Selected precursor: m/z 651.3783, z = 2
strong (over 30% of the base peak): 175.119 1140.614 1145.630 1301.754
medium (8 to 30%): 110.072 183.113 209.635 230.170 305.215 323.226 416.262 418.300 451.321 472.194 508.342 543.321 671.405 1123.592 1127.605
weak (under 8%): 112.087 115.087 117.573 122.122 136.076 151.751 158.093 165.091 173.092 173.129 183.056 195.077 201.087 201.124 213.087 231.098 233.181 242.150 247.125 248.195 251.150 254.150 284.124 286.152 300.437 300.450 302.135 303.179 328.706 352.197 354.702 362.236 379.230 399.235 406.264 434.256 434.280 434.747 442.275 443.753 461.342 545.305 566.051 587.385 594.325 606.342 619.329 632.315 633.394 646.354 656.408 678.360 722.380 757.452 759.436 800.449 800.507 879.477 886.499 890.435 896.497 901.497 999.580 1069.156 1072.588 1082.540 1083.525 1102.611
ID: (tmtpro)-THLTELQR 0.99
Formula: C50[13C]7H97N15[15N]2O17 | Error: -0.3 ppm | Species: Homo sapiens
Peak assignments: 110.072 -> immonium H | 112.087 -> immonium R-NH3 | 158.093 -> y_1-NH3 | 175.119 -> y_1 | 286.152 -> y_2-NH3 | 303.179 -> y_2 | 305.215 -> whole tag | 352.197 -> internal HLT | 379.230 -> b_4^2+ | 399.235 -> y_3-NH3 | 406.264 -> b_1 | 416.262 -> y_3 | 434.747 -> b_5-H2O^2+ | 443.753 -> b_5^2+ | 543.321 -> b_2 | 545.305 -> y_4 | 646.354 -> y_5 | 656.408 -> b_3 | 757.452 -> b_4 | 759.436 -> y_6 | 879.477 -> y_7-NH3 | 886.499 -> b_5 | 896.497 -> y_7 | 999.580 -> b_6 | 1301.754 -> parent

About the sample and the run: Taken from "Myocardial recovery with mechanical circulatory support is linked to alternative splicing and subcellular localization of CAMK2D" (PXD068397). The biological source of the sample is Homo sapiens. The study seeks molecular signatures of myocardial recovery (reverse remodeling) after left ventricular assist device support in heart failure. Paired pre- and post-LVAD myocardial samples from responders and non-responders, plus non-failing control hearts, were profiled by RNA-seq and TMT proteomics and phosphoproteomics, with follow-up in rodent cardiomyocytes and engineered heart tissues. Cleaved with trypsin. Instrument | Q Exactive HF-X. Fragment peaks have been charge-reduced to 1+ wherever their charge could be determined.